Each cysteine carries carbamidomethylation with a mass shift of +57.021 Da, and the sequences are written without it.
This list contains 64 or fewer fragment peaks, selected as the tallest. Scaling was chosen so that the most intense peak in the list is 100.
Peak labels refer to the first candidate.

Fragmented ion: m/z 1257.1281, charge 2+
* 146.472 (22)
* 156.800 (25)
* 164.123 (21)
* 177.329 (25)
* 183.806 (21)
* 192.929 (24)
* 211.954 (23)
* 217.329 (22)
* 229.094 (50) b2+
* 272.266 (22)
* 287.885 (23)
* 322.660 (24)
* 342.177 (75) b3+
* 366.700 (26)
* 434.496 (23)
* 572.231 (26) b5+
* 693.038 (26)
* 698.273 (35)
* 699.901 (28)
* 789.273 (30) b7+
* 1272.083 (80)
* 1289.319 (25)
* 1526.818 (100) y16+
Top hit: (+43.01)-NAIDDGCVVPGAGAVEVAMAEALIK [low]
Neutral mass: 2512.242 Da

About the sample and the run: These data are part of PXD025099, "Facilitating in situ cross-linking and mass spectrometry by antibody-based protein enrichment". The sample derives from Homo sapiens. Sample conditions: treatment: no cross-linker; extract: anti-CCT antibody immunoprecipitation. Digested with trypsin. Acquired on Q Exactive HF with HCD.